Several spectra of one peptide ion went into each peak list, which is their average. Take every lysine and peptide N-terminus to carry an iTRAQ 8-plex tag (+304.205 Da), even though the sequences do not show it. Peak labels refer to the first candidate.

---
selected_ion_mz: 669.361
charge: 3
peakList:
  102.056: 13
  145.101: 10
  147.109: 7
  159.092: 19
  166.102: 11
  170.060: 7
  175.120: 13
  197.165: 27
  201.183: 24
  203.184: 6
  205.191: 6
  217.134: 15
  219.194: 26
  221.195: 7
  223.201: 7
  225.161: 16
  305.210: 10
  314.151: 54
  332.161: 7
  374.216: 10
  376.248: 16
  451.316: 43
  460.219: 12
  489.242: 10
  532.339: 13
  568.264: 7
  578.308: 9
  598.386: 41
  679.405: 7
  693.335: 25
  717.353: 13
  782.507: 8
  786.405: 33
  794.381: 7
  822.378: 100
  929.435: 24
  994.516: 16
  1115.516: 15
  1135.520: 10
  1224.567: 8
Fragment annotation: 451.316 = y1 +K, 598.386 = y2 +F, 782.507 = y4 +LA, 376.248 = b1 +A, 578.308 = b3 +SD, 693.335 = b4 +D, 822.378 = b5 +E, 1224.567 = b9, 1135.520 = b8-H2O, 794.381 = a5, 314.151 = internal PFS-H2O, 332.161 = internal PFS, 102.056 = imm. E, 305.210 = cleaved tag
Match: ASDDEPFSALAFK
ID confidence: 0.99
PTMs: only the fixed ones | Molecular formula: C77[13C]14H140N20[15N]2O28 | Calculated mass: 2005.0618 Da | Explained intensity: 49% | Bonds covered: 7 of 12 | From protein: Elongation factor G (fusA, P0A6M8) | Order not fixed by the main ion series: S2-D3, P6-A9, L10-A11

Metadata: Taxon: Escherichia coli. The peptide ions were fragmented by HCD.